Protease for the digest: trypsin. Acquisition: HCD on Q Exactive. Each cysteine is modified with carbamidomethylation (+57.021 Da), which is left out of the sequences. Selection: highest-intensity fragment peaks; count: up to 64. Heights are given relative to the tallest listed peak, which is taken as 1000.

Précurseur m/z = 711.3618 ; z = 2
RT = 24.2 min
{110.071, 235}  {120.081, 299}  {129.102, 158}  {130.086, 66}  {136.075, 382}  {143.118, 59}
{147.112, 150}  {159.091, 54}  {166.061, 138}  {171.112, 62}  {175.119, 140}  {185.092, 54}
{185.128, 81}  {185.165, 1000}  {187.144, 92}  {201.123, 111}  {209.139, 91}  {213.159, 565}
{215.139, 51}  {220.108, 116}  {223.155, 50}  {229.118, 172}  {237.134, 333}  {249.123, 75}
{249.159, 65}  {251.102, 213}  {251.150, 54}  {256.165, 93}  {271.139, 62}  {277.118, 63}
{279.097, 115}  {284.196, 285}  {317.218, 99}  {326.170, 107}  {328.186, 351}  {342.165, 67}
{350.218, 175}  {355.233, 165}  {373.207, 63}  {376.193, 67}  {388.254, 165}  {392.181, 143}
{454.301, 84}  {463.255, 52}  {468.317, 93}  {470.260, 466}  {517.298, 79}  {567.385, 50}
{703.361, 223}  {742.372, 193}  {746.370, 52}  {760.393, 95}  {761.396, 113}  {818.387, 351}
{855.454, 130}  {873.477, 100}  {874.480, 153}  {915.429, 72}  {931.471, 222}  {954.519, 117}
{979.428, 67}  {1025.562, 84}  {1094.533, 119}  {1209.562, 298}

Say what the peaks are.
y1 +K at 147.112 | y3 +GI at 317.218 | y4 +A at 388.254 | y5 +E at 517.298 | y7 +GE at 703.361 | y8 +D at 818.387 | y9 +L at 931.471 | y10 +Y at 1094.533 | y11 +D at 1209.562 | b2 +VL at 213.159 | b3 +D at 328.186 | y1-H2O at 129.102 | y1-NH3 at 130.086 | a2 at 185.165 | internal GI-CO at 143.118 | internal GI at 171.112 | internal LD-CO at 201.123 | internal LD at 229.118 | internal DY-CO at 251.102 | internal DY at 279.097 | internal LDY at 392.181 | immonium Y at 136.075

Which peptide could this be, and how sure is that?
* VLDYLDGEEAGIK - 0.99
Probably co-isolated: IVALAVIGSQPPEK, 2+, precursor 711.42. Ions: b3 at 284.196 | y3 at 373.207 | b5 at 468.317 | y4 at 470.260 | b6 at 567.385 | y7 at 742.372 | y8 at 855.454 | y9 at 954.519 | y10 at 1025.562